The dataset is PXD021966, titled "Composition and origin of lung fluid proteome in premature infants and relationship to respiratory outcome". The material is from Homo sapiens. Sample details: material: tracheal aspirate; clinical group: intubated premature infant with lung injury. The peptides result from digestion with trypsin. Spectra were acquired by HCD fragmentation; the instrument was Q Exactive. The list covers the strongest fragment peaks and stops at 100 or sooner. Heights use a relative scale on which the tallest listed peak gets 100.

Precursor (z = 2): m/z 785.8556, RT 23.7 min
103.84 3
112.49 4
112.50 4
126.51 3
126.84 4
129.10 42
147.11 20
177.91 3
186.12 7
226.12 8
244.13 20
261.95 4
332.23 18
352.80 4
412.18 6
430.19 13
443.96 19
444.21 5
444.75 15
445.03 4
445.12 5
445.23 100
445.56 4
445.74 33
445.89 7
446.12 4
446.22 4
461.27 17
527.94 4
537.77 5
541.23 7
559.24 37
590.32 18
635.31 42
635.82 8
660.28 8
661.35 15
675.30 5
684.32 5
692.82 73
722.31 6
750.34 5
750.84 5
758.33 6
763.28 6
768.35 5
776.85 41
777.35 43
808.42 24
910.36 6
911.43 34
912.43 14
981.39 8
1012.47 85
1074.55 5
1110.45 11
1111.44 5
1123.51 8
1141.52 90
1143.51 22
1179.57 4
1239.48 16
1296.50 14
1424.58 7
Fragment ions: 147.11: y1, 332.23: y3, 461.27: y4, 590.32: y5, 661.35: y6, 808.42: y7, 911.43: y8, 1012.47: y9, 1141.52: y10, 635.31: y11++, 692.82: y12++, 750.34: y13++, 430.19: b4, 559.24: b5, 660.28: b6, 910.36: b8, 981.39: b9, 1110.45: b10, 1239.48: b11, 1296.50: b12, 129.10: y1-H2O, 1123.51: y10-H2O, 412.18: b4-H2O, 541.23: b5-H2O, 776.85: precursor-H2O++, 777.35: precursor-NH3++, 186.12: int GK, 244.13: int DK, 750.84: y13++ M+1
Best hit: ADDKETCFAEEGKK - confident, 99%
Formula: C65H103N17O26S; Error: -0.9 ppm; Explained intensity: 68%; Backbone bonds with an ion: 13 of 13; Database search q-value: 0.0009; From protein: Albumin (ALB, P02768); Protein's organism: Homo sapiens; Observed mass: 1569.697 Da; Order not fixed by the main ion series: none